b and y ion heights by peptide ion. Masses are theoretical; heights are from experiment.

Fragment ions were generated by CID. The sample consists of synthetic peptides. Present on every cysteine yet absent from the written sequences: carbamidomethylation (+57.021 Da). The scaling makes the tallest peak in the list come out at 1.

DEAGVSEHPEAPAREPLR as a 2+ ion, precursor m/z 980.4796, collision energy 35
385.2558	0.08 y3
514.2984	0.03 y4
559.2358	0.02 b6
568.3146	0.04 y10++
610.2650	0.02 b12++
636.8440	0.32 y11++
670.3995	0.02 y5
701.3653	0.02 y12++
744.8813	0.02 y13++
794.4155	0.02 y14++
822.9263	0.04 y15++
825.3373	0.08 b8
838.4894	0.03 y7
858.4448	0.39 y16++
893.4238	0.03 b17++
909.5265	0.18 y8
922.9661	1.00 y17++
1051.4327	0.12 b10
1122.4698	0.03 b11
1135.6218	0.08 y10
1446.6608	0.02 b14
1575.7034	0.06 b15
1785.8402	0.03 b17

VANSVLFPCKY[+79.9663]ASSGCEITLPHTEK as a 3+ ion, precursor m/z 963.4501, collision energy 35
285.1557	0.01 b3
372.1878	0.02 b4
377.2031	0.08 y3
471.2562	0.05 b5
514.2620	0.05 y4
584.3402	0.07 b6
611.3148	1.00 y5
614.3055	0.05 y10++
642.8163	0.08 y11++
680.3120	0.07 b11++
686.3323	0.09 y12++
715.8306	0.08 b12++
724.3988	0.26 y6
729.8483	0.04 y13++
731.4086	0.09 b7
759.3466	0.05 b13++
802.8625	0.02 b14++
825.4465	0.55 y7
828.4614	0.01 b8
831.3733	0.05 b15++
886.8817	0.03 y15++
911.3886	0.06 b16++
938.5306	0.22 y8
975.9099	0.04 b17++
988.4921	0.02 b9
1030.9445	0.04 y17++
1032.4519	0.11 b18++
1067.5731	0.13 y9
1079.4708	0.37 y18++
1082.9758	0.12 b19++
1116.5870	0.03 b10
1139.5178	0.05 b20++
1153.0051	0.37 y19++
1188.0442	0.01 b21++
1209.5471	0.37 y20++
1227.6038	0.08 y10
1256.5736	0.03 b22++
1259.0813	0.09 y21++
1284.6252	0.11 y11
1302.5973	0.03 y22++
1307.0975	0.02 b23++
1359.6167	0.05 b11
1371.6573	0.14 y12
1395.1373	0.01 y24++
1430.6538	0.10 b12
1458.6893	0.05 y13
1517.6858	0.05 b13
1529.7264	0.03 y14
1604.7179	0.04 b14
1661.7394	0.01 b15

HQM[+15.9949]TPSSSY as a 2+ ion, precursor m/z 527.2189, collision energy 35
182.0812	0.53 y1
257.6076	0.01 b4++
269.1132	0.45 y2
349.6500	0.04 b6++
356.1452	0.12 y3
393.1660	0.04 b7++
413.1602	0.09 b3
436.6820	0.47 b8++
443.1772	0.04 y4
514.2078	0.58 b4
540.2300	0.57 y5
611.2606	0.04 b5
641.2777	0.07 y6
698.2927	0.32 b6
785.3246	0.53 b7
872.3567	1.00 b8

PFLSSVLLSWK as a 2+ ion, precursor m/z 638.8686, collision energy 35
245.1284	0.38 b2
333.1921	0.07 y2
358.2125	0.22 b3
373.2340	0.04 y6++
420.2242	0.31 y3
445.2445	0.10 b4
516.8080	0.01 y9++
532.2766	0.04 b5
533.3082	0.20 y4
590.3422	0.03 y10++
631.3450	0.05 b6
646.3923	0.16 y5
744.4291	0.10 b7
745.4607	0.19 y6
832.4927	0.27 y7
857.5131	0.12 b8
919.5247	0.85 y8
944.5452	0.04 b9
1032.6088	1.00 y9
1130.6245	0.02 b10
1179.6772	0.15 y10

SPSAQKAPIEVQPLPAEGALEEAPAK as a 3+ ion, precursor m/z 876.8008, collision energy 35
315.2027	0.05 y3
343.1612	0.01 b4
384.2060	0.02 b8++
386.2398	0.04 y4
440.7480	0.02 b9++
471.2198	0.05 b5
505.2693	0.06 b10++
515.2824	0.03 y5
543.2773	0.01 y11++
554.8035	0.10 b11++
591.8037	0.52 y12++
599.3148	0.05 b6
618.8328	0.41 b12++
644.3250	0.06 y6
648.3457	0.02 y13++
667.3591	0.13 b13++
670.3519	0.11 b7
696.8721	0.37 y14++
723.9012	0.30 b14++
757.4091	0.07 y7
760.9014	0.08 y15++
767.4046	0.05 b8
772.4276	0.02 b15++
807.9461	0.05 b16++
810.4356	0.08 y16++
828.4462	0.05 y8
880.4887	0.04 b9
885.4677	0.10 y9
900.9781	0.01 b18++
936.4967	0.05 b19++
980.0253	0.04 y19++
993.0388	0.05 b20++
1009.5313	0.13 b10
1014.5102	0.08 y10
1015.5439	0.10 y20++
1057.5601	0.06 b21++
1079.5913	0.04 y21++
1085.5474	0.04 y11
1108.5997	0.17 b11
1122.0813	0.06 b22++
1143.6206	0.03 y22++
1157.5999	0.16 b23++
1182.6001	1.00 y12
1206.1262	0.02 b24++
1222.6552	0.02 y24++
1236.6583	0.46 b12
1241.6448	0.03 b25++
1295.6842	0.04 y13
1392.7369	0.67 y14
1446.7952	0.10 b14
1520.7955	0.03 y15

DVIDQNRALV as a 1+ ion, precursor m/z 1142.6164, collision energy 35
458.3085	0.02 y4
572.3515	0.02 y5
700.4100	0.83 y6
815.4370	0.05 y7
841.4163	0.14 b7
912.4534	0.06 b8
928.5211	0.07 y8
1025.5375	0.11 b9
1027.5895	1.00 y9

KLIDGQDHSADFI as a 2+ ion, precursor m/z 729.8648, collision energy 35
242.1863	0.02 b2
279.1703	0.05 y2
355.2704	0.05 b3
394.1973	0.01 y3
454.2352	0.03 b8++
470.2973	0.30 b4
497.7513	0.04 b9++
527.3188	0.02 b5
533.2698	0.05 b10++
552.2664	0.02 y5
590.7833	1.00 b11++
655.3774	0.15 b6
664.3175	0.74 b12++
689.3253	0.09 y6
770.4043	0.12 b7
804.3522	0.06 y7
907.4632	0.17 b8
989.4323	0.38 y9
994.4952	0.07 b9
1065.5323	0.07 b10
1104.4592	0.13 y10
1180.5593	0.12 b11
1217.5433	0.12 y11
1330.6273	0.07 y12